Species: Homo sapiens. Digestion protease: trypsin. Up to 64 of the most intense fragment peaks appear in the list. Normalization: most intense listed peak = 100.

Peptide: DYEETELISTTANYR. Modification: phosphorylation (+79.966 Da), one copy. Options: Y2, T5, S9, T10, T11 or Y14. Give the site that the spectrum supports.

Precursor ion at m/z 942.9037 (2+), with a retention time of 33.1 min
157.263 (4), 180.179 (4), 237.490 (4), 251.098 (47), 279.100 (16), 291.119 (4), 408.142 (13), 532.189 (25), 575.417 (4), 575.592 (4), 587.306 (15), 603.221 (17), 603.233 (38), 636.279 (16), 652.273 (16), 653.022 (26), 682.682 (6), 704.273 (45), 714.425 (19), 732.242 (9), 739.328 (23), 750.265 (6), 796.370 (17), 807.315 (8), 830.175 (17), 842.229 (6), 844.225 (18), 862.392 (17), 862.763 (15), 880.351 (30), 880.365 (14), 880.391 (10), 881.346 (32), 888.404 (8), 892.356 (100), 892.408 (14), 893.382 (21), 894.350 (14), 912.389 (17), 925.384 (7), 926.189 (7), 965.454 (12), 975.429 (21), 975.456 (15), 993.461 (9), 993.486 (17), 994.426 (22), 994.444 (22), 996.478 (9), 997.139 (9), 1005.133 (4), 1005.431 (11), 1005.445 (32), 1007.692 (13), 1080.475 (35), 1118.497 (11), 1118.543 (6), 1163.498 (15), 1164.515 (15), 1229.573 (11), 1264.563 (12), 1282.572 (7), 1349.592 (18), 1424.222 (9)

The site turns out to be Y14: DYEETELISTTANY[+79.9663]R. Checked against y3 at 532.189, y4 at 603.233 and b11 at 1282.572: Y14 fits, no fit for T11. Ion(s) y3 at 532.189, y4 at 603.233 and y5 at 704.273: match for Y14, no match for T10. Y14 accounts for y4 at 603.233, y5 at 704.273 and b9 at 1080.475, which S9 cannot do.

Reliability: 99%
Peaks accounted for: y7 at 892.356, a2 at 251.098, y5 at 704.273, y4 at 603.233, b9 at 1080.475, y8 at 1005.445, b7 at 880.351, y3 at 532.189, y12(2+) at 739.328, b8-H2O at 975.429, b2 at 279.100, b10-H2O at 1163.498, b3 at 408.142, a8 at 965.454, b11-H2O at 1264.563, y10-H2O at 1229.573, b8 at 993.461, b11 at 1282.572, y9 at 1118.543